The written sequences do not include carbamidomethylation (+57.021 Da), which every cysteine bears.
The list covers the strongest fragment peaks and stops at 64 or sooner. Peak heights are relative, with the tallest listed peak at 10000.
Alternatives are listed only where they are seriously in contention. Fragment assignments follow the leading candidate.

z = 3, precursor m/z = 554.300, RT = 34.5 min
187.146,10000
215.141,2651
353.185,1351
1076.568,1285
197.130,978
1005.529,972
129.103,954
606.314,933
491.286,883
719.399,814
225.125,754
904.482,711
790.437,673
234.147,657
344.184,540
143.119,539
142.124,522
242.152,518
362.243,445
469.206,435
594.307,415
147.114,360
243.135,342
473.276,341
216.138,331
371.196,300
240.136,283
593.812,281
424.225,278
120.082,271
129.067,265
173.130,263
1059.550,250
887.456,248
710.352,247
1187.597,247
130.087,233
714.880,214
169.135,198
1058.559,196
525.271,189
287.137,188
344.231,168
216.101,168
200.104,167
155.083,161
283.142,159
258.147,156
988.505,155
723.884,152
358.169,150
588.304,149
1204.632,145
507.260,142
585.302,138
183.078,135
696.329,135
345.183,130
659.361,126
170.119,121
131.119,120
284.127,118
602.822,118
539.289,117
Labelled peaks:
* 147.114 = y1
* 234.147 = y2
* 362.243 = y3
* 491.286 = y4
* 606.314 = y5
* 719.399 = y6
* 790.437 = y7
* 904.482 = y8
* 1005.529 = y9
* 1076.568 = y10
* 1204.632 = y11
* 602.822 = y11 2+
* 659.361 = y12 2+
* 723.884 = y13 2+
* 215.141 = b2
* 344.184 = b3
* 129.103 = y1-H2O
* 130.087 = y1-NH3
* 216.138 = y2-H2O
* 344.231 = y3-H2O
* 473.276 = y4-H2O
* 588.304 = y5-H2O
* 887.456 = y8-NH3
* 988.505 = y9-NH3
* 1058.559 = y10-H2O
* 1059.550 = y10-NH3
* 1187.597 = y11-NH3
* 593.812 = y11-H2O 2+
* 594.307 = y11-NH3 2+
* 714.880 = y13-H2O 2+
* 197.130 = b2-H2O
* 187.146 = a2
* 200.104 = internal QA
* 216.101 = internal TN
* 225.125 = internal IE-H2O
* 240.136 = internal EK-H2O
* 242.152 = internal IQ
* 243.135 = internal IE
* 258.147 = internal EK
* 287.137 = internal ATN
* 353.185 = internal EIQ-H2O
* 371.196 = internal EIQ
Candidate sequences:
1. TIEIQATNALDEKSK - 99%
Monoisotopic mass: 1659.8679 Da
Bonds covered: 13 of 14
Source protein: Leucine zipper transcription factor-like protein 1 (LZTFL1, Q9NQ48)
Location: 170-184
Taxon: Homo sapiens
Precursor neutral mass: 1659.878 Da

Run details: Sample from Homo sapiens. Cleavage enzyme: trypsin. The fragments were produced by HCD.